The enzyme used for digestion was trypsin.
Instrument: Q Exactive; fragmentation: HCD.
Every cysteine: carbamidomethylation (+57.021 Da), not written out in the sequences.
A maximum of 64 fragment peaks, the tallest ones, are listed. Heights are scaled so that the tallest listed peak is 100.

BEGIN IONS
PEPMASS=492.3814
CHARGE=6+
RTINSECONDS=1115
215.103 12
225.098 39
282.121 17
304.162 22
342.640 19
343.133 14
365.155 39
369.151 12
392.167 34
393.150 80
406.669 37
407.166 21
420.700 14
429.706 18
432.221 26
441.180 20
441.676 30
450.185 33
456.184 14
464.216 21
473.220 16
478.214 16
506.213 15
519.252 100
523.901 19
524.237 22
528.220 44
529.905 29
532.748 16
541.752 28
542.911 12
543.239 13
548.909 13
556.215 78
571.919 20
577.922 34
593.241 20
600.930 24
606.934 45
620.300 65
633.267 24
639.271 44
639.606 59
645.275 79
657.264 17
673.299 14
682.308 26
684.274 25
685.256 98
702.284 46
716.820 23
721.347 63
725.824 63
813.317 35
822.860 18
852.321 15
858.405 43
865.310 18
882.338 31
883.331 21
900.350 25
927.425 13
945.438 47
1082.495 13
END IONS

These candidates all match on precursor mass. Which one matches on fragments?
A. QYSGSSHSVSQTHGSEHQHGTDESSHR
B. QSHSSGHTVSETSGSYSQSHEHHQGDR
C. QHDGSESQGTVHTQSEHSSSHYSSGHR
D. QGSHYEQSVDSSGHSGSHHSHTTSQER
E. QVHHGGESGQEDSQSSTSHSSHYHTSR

Option D, QGSHYEQSVDSSGHSGSHHSHTTSQER.

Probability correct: 99%
Ion assignments: 304.162 (y2); 432.221 (y3); 519.252 (y4); 620.300 (y5); 721.347 (y6); 858.405 (y7); 429.706 (y7^2); 945.438 (y8); 473.220 (y8^2); 1082.495 (y9); 541.752 (y9^2); 682.308 (y12^2); 725.824 (y13^2); 529.905 (y14^3); 822.860 (y15^2); 548.909 (y15^3); 577.922 (y16^3); 606.934 (y17^3); 645.275 (y18^3); 702.284 (b6); 420.700 (y7-18^2); 927.425 (y8-18); 464.216 (y8-18^2); 532.748 (y9-18^2); 673.299 (y12-18^2); 716.820 (y13-18^2); 392.167 (b4-18); 393.150 (b4-17); 556.215 (b5-17); 684.274 (b6-18); 685.256 (b6-17); 342.640 (b6-18^2); 343.133 (b6-17^2); 813.317 (b7-17); 406.669 (b7-18^2); 407.166 (b7-17^2); 900.350 (b8-17); 450.185 (b8-18^2); 215.103 (internal VD); 225.098 (internal SH); 282.121 (internal GSH); 369.151 (internal SSGH)